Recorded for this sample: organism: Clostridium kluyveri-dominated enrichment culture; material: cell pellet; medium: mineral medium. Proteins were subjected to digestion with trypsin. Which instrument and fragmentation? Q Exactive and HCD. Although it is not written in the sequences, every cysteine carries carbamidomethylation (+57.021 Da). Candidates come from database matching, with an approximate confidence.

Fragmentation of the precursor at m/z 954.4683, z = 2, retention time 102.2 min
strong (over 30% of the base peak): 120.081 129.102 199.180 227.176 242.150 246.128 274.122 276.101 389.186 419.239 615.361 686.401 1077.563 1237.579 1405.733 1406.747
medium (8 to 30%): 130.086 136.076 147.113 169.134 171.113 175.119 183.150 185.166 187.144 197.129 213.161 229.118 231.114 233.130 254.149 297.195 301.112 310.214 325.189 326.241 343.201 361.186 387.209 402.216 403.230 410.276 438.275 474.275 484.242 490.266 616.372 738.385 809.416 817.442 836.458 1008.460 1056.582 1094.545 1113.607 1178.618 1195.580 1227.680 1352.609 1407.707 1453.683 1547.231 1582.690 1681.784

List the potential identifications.
  ILVETDCPYMAPVPFR (probable, 90%)

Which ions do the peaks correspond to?
175.119  y1
419.239  y3
615.361  y5
686.401  y6
817.442  y7
1077.563  y9
1237.579  y10
1352.609  y11
1453.683  y12
1582.690  y13
1681.784  y14
227.176  b2
326.241  b3
402.216  y3-NH3
199.180  a2
120.081  immonium F
136.076  immonium Y